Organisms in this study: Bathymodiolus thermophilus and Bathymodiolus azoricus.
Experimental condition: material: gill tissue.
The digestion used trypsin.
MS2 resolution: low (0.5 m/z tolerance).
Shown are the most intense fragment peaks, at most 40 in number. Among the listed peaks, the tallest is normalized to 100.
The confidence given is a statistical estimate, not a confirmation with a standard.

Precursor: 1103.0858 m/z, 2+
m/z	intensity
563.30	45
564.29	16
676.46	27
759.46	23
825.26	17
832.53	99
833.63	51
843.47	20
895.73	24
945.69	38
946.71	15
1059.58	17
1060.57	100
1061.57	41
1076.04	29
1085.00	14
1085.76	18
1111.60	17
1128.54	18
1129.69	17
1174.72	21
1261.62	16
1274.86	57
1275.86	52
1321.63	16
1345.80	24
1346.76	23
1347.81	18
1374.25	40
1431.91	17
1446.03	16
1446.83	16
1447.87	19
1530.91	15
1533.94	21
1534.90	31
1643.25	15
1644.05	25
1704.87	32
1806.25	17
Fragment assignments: y5 563.30; y5 isotope 564.29; y6 676.46; b8 759.46; y8 832.53; y8 isotope 833.63; b9-NH3 843.47; y9 945.69; y9 isotope 946.71; y10 1060.57; y10 isotope 1061.57; b12-NH3 1128.54; y12 1274.86; y12 isotope 1275.86; y13 1345.80; y13 isotope 1346.76; y15 1533.94; y17 1704.87; y18 1806.25
Sequence: ATNLTGNSTATIDIGVILDTSK (confident)
Mods: none; Molecular formula: C93H161N25O36; Precursor error: +1.6 ppm; Bond coverage: 11 of 21; Order taken from the database: A1-L4, G6-N7, T11-I12, G15-V16, L18-K22